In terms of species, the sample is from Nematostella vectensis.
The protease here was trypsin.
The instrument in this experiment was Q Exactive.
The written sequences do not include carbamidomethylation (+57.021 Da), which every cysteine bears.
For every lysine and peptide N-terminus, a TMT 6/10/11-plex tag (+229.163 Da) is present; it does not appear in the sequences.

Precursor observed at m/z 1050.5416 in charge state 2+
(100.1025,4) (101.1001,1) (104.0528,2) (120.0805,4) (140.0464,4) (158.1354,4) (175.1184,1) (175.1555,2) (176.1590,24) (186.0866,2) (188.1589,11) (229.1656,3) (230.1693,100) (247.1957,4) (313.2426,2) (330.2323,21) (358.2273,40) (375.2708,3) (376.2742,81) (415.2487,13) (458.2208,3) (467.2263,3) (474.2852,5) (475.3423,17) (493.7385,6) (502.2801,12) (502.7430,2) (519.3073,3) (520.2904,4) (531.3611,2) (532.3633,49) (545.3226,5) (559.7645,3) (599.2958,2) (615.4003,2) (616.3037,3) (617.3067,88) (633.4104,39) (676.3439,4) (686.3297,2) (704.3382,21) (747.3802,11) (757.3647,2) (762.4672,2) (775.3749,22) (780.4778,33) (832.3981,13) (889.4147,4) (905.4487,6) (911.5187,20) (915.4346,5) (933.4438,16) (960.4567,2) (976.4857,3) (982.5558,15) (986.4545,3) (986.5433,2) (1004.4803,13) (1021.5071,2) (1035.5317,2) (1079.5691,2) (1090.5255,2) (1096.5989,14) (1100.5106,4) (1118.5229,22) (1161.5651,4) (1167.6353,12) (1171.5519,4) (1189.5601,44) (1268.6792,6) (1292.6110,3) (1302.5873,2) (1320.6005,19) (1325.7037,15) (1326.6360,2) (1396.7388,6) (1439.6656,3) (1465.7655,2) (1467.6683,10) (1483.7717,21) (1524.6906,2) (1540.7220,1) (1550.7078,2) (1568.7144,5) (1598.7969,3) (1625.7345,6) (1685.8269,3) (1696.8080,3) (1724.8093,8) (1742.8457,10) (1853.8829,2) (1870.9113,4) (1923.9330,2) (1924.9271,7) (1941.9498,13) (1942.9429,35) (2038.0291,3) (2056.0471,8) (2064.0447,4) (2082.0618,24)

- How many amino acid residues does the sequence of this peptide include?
  Number of residues: 17.

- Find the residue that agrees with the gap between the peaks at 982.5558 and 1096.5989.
  The interval measures 114.0431 and matches asparagine (N), residue mass 114.0429.

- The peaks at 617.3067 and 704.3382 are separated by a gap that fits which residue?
  The step is 87.0315; serine (S) has residue mass 87.0320 and matches it.

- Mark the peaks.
  y1 +K 376.27 | y2 +V 475.34 | y3 +G 532.36 | y4 +T 633.41 | y5 +F 780.48 | y6 +M 911.52 | y7 +A 982.56 | y8 +N 1096.60 | y9 +A 1167.64 | y10 +T 1268.68 | y11 +G 1325.70 | y12 +A 1396.74 | y13 +S 1483.77 | y14 +D 1598.80 | y15 +S 1685.83 | y16 +G 1742.85 | b1 +Q 358.23 | b2 +G 415.25 | b3 +S 502.28 | b4 +D 617.31 | b5 +S 704.34 | b6 +A 775.37 | b7 +G 832.40 | b8 +T 933.44 | b9 +A 1004.48 | b10 +N 1118.52 | b11 +A 1189.56 | b12 +M 1320.60 | b13 +F 1467.67 | b14 +T 1568.71 | b15 +G 1625.73 | b16 +V 1724.81 | y4-H2O 615.40 | y5-H2O 762.47 | y8-NH3 1079.57 | y13-H2O 1465.77 | b4-H2O 599.30 | b5-H2O 686.33 | b6-H2O 757.36 | b8-H2O 915.43 | b10-H2O 1100.51 | b11-H2O 1171.55 | b12-H2O 1302.59 | b14-H2O 1550.71 | a1 330.23 | a3 474.29 | a5 676.34 | a6 747.38 | a8 905.45 | a9 976.49 | a10 1090.53 | a11 1161.57 | a12 1292.61 | a13 1439.67 | a14 1540.72 | a16 1696.81 | internal-AN 186.09 | M immonium 104.05 | F immonium 120.08 | intact tag 230.17

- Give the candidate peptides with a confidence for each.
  {"QGSDSAGTANAMFTGVK": 0.99}

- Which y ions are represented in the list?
  y1, y2, y3, y4, y5, y6, y7, y8, y9, y10, y11, y12, y13, y14, y15 and y16.

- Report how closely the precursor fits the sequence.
  Theory gives m/z 1050.5434; the error is then -1.7 ppm.

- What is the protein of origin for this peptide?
  alkaline phosphatase (NEMVEDRAFT_v1g162264, A7RSL3), residues 110 to 126.

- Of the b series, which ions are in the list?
  b1, b2, b3, b4, b5, b6, b7, b8, b9, b10, b11, b12, b13, b14, b15 and b16.